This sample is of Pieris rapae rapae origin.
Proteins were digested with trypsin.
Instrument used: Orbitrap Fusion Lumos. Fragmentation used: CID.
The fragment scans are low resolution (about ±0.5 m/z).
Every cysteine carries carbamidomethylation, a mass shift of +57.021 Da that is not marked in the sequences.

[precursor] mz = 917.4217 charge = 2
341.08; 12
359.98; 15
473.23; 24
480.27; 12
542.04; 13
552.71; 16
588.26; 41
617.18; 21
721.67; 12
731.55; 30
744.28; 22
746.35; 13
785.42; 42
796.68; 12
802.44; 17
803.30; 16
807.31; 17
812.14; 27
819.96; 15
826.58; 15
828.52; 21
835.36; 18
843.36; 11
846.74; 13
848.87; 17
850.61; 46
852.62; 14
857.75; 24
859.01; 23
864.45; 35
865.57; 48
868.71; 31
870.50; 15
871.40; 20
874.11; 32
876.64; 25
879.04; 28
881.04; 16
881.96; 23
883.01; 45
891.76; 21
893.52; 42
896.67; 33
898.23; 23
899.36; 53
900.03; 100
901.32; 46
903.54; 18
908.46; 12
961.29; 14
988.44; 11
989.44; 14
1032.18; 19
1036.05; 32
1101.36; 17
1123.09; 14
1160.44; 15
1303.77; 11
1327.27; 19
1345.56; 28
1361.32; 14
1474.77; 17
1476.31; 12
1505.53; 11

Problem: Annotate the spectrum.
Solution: y4 = 473.23, y5 +D = 588.26, y7 +TI = 802.44, y13 = 1345.56, y14 +E = 1474.77, b7 = 746.35, b9 +TN = 961.29, b10 +A = 1032.18, b5-H2O = 542.04, b3 or y3 = 359.98, precursor-H2O++ = 908.46

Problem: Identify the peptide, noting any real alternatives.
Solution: CQAEADATNATIDLANR (confident, 99%)

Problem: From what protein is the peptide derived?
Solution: Dynein beta chain, ciliary-like (PIBRA_LOCUS8274, A0A9P0XD60, Pieris brassicae), residues 3455 to 3471; the same sequence is also encoded elsewhere (other genes: 1).

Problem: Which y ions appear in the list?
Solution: y4, y5, y7, y13 and y14.

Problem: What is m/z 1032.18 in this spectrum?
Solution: What appears at m/z 1032.18 is b10, namely the first 10 residues (CQAEADATNA), charge 1+.

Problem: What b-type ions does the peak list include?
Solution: b7, b9 and b10.